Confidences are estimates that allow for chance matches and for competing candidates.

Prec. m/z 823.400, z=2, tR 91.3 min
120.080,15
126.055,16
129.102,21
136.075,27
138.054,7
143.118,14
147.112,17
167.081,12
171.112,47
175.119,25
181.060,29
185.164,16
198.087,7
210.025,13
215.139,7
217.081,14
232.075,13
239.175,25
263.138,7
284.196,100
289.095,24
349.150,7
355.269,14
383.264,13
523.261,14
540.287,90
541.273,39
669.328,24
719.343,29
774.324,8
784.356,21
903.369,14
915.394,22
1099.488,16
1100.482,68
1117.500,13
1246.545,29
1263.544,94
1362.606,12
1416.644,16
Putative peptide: VALVYGQMN(deam)EPPGNR
Reliability: 95%
PTMs: deamidation on N9 | Formula: C71H112N20O23S | Calculated mass: 1644.7930 Da | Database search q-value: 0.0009 | Measured neutral mass: 1644.785 Da
Marked peaks:
| m/z | ion |
|---|---|
| 175.119 | y1 +R |
| 540.287 | y5 |
| 669.328 | y6 +E |
| 784.356 | y7 +N(deam) |
| 915.394 | y8 +M |
| 1100.482 | y10 +GQ |
| 1263.544 | y11 +Y |
| 1362.606 | y12 +V |
| 171.112 | b2 +VA |
| 284.196 | b3 +L |
| 383.264 | b4 +V |
| 523.261 | y5-NH3 |
| 143.118 | a2 |
| 355.269 | a4 |
| 263.138 | internal VY |
| 349.150 | internal YGQ |
| 136.075 | immonium Y |

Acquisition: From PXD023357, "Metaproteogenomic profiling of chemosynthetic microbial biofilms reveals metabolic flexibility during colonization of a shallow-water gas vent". Sample details: organism: microbial mat metagenome (Epsilon- and Gammaproteobacteria); material: filamentous microbial biofilm; setting: shallow-water marine gas vent, about 3 m depth; extract: total protein, Laemmli buffer and urea, in-gel trypsin digest; method: label-free nanoLC-MS/MS, C18, Q Exactive HF, data-dependent acquisition. The proteins were cleaved with trypsin.